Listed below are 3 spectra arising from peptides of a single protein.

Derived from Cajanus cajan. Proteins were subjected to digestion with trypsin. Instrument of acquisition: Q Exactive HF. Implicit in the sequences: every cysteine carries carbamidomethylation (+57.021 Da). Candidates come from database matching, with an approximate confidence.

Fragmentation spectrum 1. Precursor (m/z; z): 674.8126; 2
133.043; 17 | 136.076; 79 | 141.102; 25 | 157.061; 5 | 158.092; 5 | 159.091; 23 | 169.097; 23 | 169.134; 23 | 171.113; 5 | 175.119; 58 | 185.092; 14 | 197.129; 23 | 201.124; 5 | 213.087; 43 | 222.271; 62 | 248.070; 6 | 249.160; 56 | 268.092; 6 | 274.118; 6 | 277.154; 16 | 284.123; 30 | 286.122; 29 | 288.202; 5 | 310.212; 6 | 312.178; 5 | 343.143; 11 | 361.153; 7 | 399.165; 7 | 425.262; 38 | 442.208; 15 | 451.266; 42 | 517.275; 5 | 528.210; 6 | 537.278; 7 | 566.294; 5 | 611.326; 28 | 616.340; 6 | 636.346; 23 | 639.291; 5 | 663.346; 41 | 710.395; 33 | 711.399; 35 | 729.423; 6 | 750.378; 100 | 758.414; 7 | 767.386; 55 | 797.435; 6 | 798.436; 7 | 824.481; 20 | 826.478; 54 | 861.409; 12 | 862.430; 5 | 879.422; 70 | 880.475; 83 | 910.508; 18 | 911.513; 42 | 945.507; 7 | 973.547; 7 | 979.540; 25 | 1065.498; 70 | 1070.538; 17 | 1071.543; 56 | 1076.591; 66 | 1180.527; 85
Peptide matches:
#1 APDWESPDYLR	99%
Ion assignments:
| m/z | ion |
|---|---|
| 136.076 | imm Y |
| 141.102 | a2 |
| 158.092 | y1-17 |
| 159.091 | imm W |
| 169.097 | b2 |
| 175.119 | y1 |
| 284.123 | b3 |
| 288.202 | y2 |
| 399.165 | internal PDW |
| 451.266 | y3 |
| 528.210 | internal PDWE |
| 566.294 | y4 |
| 639.291 | y10(2+) |
| 663.346 | y5 |
| 750.378 | y6 |
| 861.409 | y7-18 |
| 879.422 | y7 |
| 1065.498 | y8 |
| 1180.527 | y9 |
Likely co-fragmented peptide: ASNPVIMVQAYR, 2+, precursor 674.86. Ions: y4 537.278, y5 636.346, y6 767.386, y7 880.475, y8 979.540, y9 1076.591

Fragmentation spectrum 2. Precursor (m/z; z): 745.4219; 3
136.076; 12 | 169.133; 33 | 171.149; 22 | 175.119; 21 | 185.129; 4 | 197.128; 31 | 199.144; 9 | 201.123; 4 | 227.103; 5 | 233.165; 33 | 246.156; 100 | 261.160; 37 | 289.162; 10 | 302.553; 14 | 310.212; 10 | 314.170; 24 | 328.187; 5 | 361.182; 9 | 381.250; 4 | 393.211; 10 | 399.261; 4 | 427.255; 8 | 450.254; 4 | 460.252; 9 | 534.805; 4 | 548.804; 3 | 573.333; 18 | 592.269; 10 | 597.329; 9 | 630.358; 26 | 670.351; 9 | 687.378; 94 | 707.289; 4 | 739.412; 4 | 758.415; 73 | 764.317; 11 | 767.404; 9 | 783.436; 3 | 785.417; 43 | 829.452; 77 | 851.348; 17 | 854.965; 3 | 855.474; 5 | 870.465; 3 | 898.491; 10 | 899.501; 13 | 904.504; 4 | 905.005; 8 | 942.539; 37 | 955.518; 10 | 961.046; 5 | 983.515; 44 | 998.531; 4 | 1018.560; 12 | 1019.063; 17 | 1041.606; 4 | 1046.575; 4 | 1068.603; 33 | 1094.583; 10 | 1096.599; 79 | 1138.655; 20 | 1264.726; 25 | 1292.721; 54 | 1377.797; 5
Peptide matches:
#1 VVDLVGDREIPVIAAGGIVDAR	99%
Ion assignments:
| m/z | ion |
|---|---|
| 169.133 | internal PV-28 |
| 171.149 | a2 |
| 175.119 | y1 |
| 185.129 | internal IA |
| 197.128 | internal PV |
| 199.144 | b2 |
| 246.156 | y2 |
| 310.212 | internal IPV |
| 314.170 | b3 |
| 328.187 | internal VDL |
| 361.182 | y3 |
| 381.250 | internal PVIA |
| 399.261 | a4 |
| 427.255 | b4 |
| 460.252 | y4 |
| 548.804 | b10(2+) |
| 573.333 | y5 |
| 597.329 | b11(2+) |
| 630.358 | y6 |
| 670.351 | y7-17 |
| 687.378 | y7 |
| 739.412 | prec-18(3+) |
| 758.415 | y8 |
| 829.452 | y9 |
| 854.965 | y17(2+) |
| 855.474 | y17(2+) iso1 |
| 904.504 | y18(2+) |
| 905.005 | y18(2+) iso1 |
| 942.539 | y10 |
| 955.518 | a9 |
| 961.046 | y19(2+) |
| 983.515 | b9 |
| 1018.560 | y20(2+) |
| 1019.063 | y20(2+) iso1 |
| 1041.606 | y11 |
| 1068.603 | a10 |
| 1096.599 | b10 |
| 1138.655 | y12 |
| 1264.726 | a12 |
| 1292.721 | b12 |

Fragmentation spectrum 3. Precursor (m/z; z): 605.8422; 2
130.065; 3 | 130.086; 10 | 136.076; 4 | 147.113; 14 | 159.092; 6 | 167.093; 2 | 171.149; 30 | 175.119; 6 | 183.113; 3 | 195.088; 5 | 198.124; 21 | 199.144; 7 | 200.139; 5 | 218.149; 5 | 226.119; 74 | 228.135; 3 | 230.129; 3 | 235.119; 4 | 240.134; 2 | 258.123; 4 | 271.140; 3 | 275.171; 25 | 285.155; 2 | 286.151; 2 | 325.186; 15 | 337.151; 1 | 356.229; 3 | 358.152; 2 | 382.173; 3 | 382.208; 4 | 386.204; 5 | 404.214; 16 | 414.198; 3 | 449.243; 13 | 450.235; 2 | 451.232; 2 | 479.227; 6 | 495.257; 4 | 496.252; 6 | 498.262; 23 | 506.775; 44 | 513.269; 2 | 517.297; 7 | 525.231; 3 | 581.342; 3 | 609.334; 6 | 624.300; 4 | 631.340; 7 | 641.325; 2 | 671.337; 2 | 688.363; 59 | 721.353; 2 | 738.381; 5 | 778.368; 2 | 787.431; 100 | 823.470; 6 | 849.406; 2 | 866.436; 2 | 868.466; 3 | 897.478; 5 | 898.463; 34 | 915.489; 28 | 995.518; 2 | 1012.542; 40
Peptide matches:
#1 VVPQVGNIEGAK	99%
Ion assignments:
| m/z | ion |
|---|---|
| 130.086 | y1-17 |
| 147.113 | y1 |
| 171.149 | a2 |
| 198.124 | internal PQ-28 |
| 199.144 | b2 |
| 200.139 | y2-18 |
| 218.149 | y2 |
| 226.119 | internal PQ |
| 228.135 | internal QV |
| 271.140 | internal VGN |
| 275.171 | y3 |
| 285.155 | internal QVG |
| 325.186 | internal VPQ |
| 382.208 | internal PQVG |
| 386.204 | y4-18 |
| 404.214 | y4 |
| 414.198 | internal GNIE |
| 449.243 | y9-18(2+) |
| 496.252 | internal PQVGN |
| 498.262 | y10-17(2+) |
| 506.775 | y10(2+) |
| 517.297 | y5 |
| 609.334 | internal PQVGNI |
| 631.340 | y6 |
| 671.337 | y7-17 |
| 688.363 | y7 |
| 787.431 | y8 |
| 897.478 | y9-18 |
| 898.463 | y9-17 |
| 915.489 | y9 |
| 995.518 | y10-17 |
| 1012.542 | y10 |

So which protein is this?
2-nitropropane dioxygenase (KK1_022978, A0A151T0R0).

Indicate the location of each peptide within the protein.
APDWESPDYLR (42-52), VVPQVGNIEGAK (113-124), VVDLVGDREIPVIAAGGIVDAR (158-179).

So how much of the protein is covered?
The peptides cover 45 of the 330 residues, i.e. 14%.